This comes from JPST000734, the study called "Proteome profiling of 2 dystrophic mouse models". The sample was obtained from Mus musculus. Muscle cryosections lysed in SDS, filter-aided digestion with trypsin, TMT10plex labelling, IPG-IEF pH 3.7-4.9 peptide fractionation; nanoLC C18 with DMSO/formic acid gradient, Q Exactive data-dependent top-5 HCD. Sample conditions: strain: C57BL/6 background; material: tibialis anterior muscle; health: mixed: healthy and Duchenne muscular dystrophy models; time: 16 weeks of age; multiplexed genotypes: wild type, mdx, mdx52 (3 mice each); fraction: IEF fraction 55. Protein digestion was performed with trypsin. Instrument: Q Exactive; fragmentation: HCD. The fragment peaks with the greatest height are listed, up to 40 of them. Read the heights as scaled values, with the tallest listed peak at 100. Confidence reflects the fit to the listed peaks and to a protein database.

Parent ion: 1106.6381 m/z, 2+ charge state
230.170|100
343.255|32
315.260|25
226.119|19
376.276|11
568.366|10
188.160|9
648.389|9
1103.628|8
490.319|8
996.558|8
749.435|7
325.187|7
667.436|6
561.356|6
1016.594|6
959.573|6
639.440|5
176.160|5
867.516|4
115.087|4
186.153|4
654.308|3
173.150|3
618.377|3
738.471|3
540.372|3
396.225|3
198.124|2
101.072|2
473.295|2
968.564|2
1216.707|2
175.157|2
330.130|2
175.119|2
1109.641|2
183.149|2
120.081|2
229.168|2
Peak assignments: 376.276 y1 +K[TMT6plex] | 490.319 y2 +N | 561.356 y3 +A | 648.389 y4 +S | 749.435 y5 +T | 959.573 y7 +PL | 1016.594 y8 +G | 1103.628 y9 +S | 1216.707 y10 +I | 343.255 b1 +[TMT6plex]-L | 568.366 b3 +PQ | 667.436 b4 +V | 738.471 b5 +A | 867.516 b6 +E | 996.558 b7 +E | 1109.641 b8 +I | 473.295 y2-NH3 | 315.260 a1 | 540.372 a3 | 639.440 a4 | 968.564 a7 | 198.124 int. PQ-CO | 226.119 int. PQ | 325.187 int. PQV | 330.130 int. AEE | 396.225 int. PQVA | 654.308 int. PQVAEE | 101.072 Q immonium | 230.170 intact tag
Best candidate: [TMT6plex]-LPQVAEEISGPLTSANK[TMT6plex] (very high, 99%)
Calculated mass: 2211.2516 Da
Share of listed intensity explained: 89%
Bond coverage: 14 of 16
Source protein: Flotillin-1 (Flot1, O08917)
Position in protein: 361-377
Protein's organism: Mus musculus
Observed mass: 2211.262 Da